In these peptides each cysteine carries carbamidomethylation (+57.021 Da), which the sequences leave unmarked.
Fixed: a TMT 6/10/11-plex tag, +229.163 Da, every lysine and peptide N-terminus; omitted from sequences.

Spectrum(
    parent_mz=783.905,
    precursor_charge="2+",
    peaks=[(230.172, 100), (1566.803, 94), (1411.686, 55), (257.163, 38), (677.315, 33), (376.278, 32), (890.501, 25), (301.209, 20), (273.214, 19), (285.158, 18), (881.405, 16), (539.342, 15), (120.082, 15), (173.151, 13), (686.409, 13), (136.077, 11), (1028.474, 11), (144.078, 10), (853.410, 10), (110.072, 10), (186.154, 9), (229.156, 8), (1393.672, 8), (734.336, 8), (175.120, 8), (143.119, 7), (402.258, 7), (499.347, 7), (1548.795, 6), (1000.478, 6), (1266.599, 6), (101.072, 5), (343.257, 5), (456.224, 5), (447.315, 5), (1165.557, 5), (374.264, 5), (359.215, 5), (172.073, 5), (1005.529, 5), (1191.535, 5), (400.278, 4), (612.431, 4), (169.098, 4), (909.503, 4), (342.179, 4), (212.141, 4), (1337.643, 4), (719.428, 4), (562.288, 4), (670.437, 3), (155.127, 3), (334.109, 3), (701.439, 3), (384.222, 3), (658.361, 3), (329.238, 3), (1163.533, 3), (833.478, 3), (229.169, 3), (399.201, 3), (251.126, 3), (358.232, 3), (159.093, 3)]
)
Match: ATCDGFFYK
Match probability: 99%
Modifications: only the fixed ones; Elemental formula: C67[13C]8H109N13[15N]2O19S; Calculated mass: 1565.7954 Da; Cleavages seen: 8 of 8; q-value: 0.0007; Neutral mass: 1565.795 Da; Specificity: one end was not made by the enzyme
Peaks accounted for:
376.28: y1
539.34: y2
686.41: y3
833.48: y4
890.50: y5
1005.53: y6
1165.56: y7
1266.60: y8
301.21: b1
402.26: b2
562.29: b3
677.32: b4
734.34: b5
881.41: b6
1028.47: b7
1191.54: b8
273.21: a1
374.26: a2
853.41: a6
1000.48: a7
1566.80: precursor
120.08: F immonium
136.08: Y immonium
230.17: cleaved tag

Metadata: organism=Cupriavidus necator H16. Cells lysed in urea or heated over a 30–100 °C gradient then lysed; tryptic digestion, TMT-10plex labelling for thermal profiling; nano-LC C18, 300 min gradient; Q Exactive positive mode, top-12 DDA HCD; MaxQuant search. Conditions of this sample: strain: H16; material: cells. Proteolytic enzyme: trypsin. Instrument: Q Exactive. Charge deconvolution was applied to those fragments whose charge was readable.